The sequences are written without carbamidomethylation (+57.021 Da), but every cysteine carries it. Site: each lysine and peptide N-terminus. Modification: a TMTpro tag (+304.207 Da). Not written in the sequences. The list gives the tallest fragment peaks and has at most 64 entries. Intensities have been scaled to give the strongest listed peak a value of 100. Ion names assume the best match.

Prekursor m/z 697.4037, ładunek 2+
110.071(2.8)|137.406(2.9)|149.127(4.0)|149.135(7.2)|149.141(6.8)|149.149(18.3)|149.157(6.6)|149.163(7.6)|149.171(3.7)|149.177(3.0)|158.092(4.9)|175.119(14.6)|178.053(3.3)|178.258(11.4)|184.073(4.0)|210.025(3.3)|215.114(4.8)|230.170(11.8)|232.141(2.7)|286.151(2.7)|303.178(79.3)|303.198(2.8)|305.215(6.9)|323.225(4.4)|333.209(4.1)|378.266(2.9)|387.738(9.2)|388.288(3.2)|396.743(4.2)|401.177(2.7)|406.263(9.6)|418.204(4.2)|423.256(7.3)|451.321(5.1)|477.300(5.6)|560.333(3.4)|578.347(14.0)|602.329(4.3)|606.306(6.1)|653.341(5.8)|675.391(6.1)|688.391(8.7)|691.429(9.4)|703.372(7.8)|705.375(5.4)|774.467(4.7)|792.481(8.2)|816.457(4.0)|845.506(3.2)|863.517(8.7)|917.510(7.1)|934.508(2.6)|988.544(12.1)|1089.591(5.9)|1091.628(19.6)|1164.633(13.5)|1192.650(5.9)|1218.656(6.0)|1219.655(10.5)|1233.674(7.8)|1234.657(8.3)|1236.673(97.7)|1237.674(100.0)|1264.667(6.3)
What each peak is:
* 175.12 = y1 +R
* 232.14 = y2 +G
* 303.18 = y3 +A
* 418.20 = y4 +D
* 602.33 = y6 +AL
* 703.37 = y7 +T
* 816.46 = y8 +I
* 917.51 = y9 +T
* 988.54 = y10 +A
* 406.26 = b1 +T
* 477.30 = b2 +A
* 578.35 = b3 +T
* 691.43 = b4 +I
* 792.48 = b5 +T
* 863.52 = b6 +A
* 1091.63 = b8 +LD
* 158.09 = y1-NH3
* 215.11 = y2-NH3
* 286.15 = y3-NH3
* 401.18 = y4-NH3
* 560.33 = b3-H2O
* 774.47 = b5-H2O
* 845.51 = b6-H2O
* 378.27 = a1
* 688.39 = precursor-H2O²⁺
* 305.22 = tag ion
Putative peptide: TATITALDAGR
Estimated probability: 99%
Also possible: none
Molecular formula: C53[13C]7H105N15[15N]2O20 | Calculated monoisotopic mass: 1392.7897 Da | Error: +2.2 ppm | Intensity explained: 38%

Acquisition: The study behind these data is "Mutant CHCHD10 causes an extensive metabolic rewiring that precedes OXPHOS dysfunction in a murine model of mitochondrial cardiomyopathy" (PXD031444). Sample from Mus musculus. Experimental condition: material: heart. The digestion used trypsin. Mass spectrometer: Orbitrap Fusion Lumos. Fragmentation method: HCD.